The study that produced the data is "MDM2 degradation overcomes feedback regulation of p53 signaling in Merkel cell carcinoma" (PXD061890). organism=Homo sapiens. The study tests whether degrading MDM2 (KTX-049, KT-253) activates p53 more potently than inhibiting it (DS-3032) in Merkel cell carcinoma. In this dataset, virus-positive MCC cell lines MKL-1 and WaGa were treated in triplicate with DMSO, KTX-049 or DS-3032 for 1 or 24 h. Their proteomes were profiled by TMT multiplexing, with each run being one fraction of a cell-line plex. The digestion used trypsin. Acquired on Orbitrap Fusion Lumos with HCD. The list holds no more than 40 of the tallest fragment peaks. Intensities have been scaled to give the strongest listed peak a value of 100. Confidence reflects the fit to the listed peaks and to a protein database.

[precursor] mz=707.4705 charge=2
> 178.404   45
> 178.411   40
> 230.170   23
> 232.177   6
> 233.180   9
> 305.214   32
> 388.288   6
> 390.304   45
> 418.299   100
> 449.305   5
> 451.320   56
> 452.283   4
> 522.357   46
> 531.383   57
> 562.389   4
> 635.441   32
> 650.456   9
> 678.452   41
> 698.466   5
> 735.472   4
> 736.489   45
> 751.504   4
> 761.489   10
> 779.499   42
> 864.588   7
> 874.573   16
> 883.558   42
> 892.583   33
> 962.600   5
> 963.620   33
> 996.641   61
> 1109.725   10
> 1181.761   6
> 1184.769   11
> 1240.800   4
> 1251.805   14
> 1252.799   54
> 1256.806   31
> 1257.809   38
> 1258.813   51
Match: [TMTpro]-ILFTLAK[TMTpro] [0.99]
Formula: C56[13C]14H118N10[15N]4O15
Precursor mass error: +0.9 ppm
Matched intensity: 66%
Source protein: Intraflagellar transport protein 122 homolog (IFT122, Q9HBG6)
Residues: 998-1004
Marked peaks: 305.21 whole tag, 390.30 a1, 418.30 b1, 451.32 y1, 522.36 y2, 531.38 b2, 635.44 y3, 650.46 a3, 678.45 b3, 698.47 prec-H2O^2+, 736.49 y4, 751.50 a4, 761.49 b4-H2O, 779.50 b4, 864.59 a5, 874.57 b5-H2O, 883.56 y5, 892.58 b5, 963.62 b6, 996.64 y6